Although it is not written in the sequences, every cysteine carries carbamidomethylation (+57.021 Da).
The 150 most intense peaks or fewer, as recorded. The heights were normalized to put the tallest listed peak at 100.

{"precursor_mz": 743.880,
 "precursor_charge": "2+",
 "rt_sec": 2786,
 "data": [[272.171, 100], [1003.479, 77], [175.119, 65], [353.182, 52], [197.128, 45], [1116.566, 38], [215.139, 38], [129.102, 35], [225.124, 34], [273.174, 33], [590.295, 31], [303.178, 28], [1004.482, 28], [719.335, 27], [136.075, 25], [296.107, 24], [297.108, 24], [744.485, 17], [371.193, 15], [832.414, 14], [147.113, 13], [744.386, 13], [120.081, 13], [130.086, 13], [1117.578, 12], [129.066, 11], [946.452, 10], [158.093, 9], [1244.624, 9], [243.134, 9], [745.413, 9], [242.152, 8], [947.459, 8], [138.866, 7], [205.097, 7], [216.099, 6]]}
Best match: EIQIGNLEASEQR
Estimated confidence: 0.99
Modifications: none
Elemental formula: C61H103N19O24
Theoretical neutral mass: 1485.7423 Da
Bonds covered: 9 of 12
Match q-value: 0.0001
Measured neutral mass: 1485.745 Da
Ion assignments:
| m/z | ion |
|---|---|
| 175.119 | y1 |
| 303.178 | y2 |
| 590.295 | y5 |
| 719.335 | y6 |
| 832.414 | y7 |
| 946.452 | y8 |
| 1003.479 | y9 |
| 1116.566 | y10 |
| 1244.624 | y11 |
| 243.134 | b2 |
| 371.193 | b3 |
| 158.093 | y1-NH3 |
| 225.124 | b2-H2O |
| 353.182 | b3-H2O |
| 215.139 | a2 |
| 242.152 | internal-IQ |
| 947.459 | y8 isotope |
| 1004.482 | y9 isotope |
| 1117.578 | y10 isotope |

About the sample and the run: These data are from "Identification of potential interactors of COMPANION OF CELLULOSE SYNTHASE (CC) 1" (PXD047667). The sample derives from Arabidopsis thaliana. Sample conditions: material: seedlings; time: 10 days growth; medium: liquid half-strength Murashige and Skoog with 1% sucrose; extract: microsomal fraction, anti-GFP immunoprecipitation. Enzymatic digestion was performed using trypsin. Acquisition details: instrument Q Exactive HF, fragmentation HCD.